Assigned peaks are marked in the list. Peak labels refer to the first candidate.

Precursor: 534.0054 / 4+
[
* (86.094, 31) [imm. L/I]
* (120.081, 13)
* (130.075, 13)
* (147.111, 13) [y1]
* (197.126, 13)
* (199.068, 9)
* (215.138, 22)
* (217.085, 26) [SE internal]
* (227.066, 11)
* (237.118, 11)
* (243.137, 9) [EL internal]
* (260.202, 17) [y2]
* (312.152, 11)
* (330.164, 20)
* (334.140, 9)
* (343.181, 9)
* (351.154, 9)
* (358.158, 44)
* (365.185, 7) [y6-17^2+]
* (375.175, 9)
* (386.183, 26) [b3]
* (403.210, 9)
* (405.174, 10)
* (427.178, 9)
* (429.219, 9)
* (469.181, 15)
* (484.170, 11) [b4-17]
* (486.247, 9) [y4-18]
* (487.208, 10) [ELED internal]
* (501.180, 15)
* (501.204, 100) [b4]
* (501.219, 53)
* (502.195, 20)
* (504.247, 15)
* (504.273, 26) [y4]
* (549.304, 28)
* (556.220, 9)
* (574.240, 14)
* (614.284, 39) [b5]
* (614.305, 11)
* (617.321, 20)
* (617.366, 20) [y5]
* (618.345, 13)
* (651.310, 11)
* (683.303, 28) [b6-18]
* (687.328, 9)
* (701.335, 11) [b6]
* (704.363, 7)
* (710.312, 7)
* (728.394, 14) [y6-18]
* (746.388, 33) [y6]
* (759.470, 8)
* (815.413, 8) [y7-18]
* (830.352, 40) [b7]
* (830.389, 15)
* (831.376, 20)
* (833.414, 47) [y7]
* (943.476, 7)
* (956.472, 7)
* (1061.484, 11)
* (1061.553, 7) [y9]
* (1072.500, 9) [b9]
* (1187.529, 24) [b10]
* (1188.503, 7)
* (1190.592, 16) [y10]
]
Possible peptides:
1) RNDDISELEDLSELEDLK | 99%
Modifications: none
Error: -9.2 ppm
Organism: Homo sapiens
Neutral mass: 2131.992 Da

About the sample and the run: The sample was prepared from Homo sapiens. Experimental condition: material: induced pluripotent stem cells; strain: 32R1-P32. Protease: trypsin. Measured on TripleTOF 5600.